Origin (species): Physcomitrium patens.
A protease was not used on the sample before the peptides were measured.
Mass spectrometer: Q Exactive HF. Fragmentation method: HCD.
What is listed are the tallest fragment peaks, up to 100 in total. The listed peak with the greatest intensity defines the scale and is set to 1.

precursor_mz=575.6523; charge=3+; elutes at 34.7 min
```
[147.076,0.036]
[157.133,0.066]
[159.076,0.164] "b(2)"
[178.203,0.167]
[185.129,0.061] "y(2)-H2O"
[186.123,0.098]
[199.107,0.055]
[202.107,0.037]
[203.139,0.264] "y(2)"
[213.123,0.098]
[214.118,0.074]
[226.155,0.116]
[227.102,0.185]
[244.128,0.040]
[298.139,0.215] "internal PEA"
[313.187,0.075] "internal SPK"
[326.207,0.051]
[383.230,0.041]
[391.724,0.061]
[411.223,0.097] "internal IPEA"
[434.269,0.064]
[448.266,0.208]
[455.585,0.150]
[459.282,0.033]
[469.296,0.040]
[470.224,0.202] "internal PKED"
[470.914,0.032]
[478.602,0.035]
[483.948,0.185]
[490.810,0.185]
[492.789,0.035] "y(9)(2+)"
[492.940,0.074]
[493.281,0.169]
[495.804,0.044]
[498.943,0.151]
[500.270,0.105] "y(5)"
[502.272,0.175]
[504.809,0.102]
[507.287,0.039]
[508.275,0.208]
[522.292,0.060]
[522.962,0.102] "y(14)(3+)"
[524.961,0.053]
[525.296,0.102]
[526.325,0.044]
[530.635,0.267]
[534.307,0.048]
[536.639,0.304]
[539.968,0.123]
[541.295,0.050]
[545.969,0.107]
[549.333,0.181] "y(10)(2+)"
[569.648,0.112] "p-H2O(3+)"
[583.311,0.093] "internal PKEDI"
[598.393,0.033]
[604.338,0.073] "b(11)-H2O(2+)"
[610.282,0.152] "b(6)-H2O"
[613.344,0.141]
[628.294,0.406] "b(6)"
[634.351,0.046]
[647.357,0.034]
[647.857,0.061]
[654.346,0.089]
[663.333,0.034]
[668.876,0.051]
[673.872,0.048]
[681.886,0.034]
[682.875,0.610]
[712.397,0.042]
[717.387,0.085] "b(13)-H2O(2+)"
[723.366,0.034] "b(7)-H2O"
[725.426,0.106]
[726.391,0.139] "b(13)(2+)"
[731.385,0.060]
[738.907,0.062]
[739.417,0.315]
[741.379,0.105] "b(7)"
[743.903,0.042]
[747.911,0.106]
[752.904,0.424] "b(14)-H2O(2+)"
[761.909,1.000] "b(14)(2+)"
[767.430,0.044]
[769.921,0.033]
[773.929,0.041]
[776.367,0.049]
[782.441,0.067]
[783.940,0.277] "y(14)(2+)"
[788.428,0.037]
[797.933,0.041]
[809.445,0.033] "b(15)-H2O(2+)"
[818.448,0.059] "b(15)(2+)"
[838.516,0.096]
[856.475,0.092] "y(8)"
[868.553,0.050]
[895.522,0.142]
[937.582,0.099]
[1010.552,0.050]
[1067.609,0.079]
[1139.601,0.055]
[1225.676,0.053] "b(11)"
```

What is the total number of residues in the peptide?
Length: 16 residues.

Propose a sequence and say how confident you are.
ASPKEDIKDKIPEAIA (confident, 99%)